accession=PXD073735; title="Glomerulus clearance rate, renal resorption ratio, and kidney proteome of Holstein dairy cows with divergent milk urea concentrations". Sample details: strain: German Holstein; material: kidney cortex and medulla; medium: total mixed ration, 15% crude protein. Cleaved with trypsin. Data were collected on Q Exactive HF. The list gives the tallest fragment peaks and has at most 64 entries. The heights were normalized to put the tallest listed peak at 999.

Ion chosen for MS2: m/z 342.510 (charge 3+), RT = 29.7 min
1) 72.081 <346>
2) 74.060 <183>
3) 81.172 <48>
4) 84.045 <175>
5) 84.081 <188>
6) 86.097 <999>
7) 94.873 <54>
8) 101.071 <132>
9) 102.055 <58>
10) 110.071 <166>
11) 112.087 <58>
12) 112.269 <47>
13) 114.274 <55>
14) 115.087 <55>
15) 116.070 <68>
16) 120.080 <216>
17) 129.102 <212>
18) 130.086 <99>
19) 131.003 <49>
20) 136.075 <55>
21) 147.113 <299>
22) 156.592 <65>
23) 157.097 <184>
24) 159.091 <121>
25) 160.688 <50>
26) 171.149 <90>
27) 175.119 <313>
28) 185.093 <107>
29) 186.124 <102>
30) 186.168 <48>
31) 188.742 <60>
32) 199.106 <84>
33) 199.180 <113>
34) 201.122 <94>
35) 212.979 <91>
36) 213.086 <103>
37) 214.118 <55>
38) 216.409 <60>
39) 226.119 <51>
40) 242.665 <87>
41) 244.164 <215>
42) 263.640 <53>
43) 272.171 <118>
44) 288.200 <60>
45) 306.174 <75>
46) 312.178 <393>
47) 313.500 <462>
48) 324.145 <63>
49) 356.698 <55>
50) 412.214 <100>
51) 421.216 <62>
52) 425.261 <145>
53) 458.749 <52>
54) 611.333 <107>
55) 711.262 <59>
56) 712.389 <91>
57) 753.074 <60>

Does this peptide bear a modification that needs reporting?
No, none to report.

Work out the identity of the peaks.
74.060 Imm-T
84.045 Imm-E-H2O
86.097 Imm-L/I
102.055 Imm-E
110.071 Imm-H
112.087 Imm-R-NH3
156.592 y2²⁺
157.097 a2
159.091 Imm-W
175.119 y1
185.093 b2
306.174 y4²⁺
312.178 y2
313.500 y7³⁺
356.698 y5²⁺
412.214 y6-H2O²⁺
421.216 y6²⁺
425.261 y3
611.333 y4
712.389 y5

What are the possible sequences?
SPETWIHR
Posterior probability: 0.99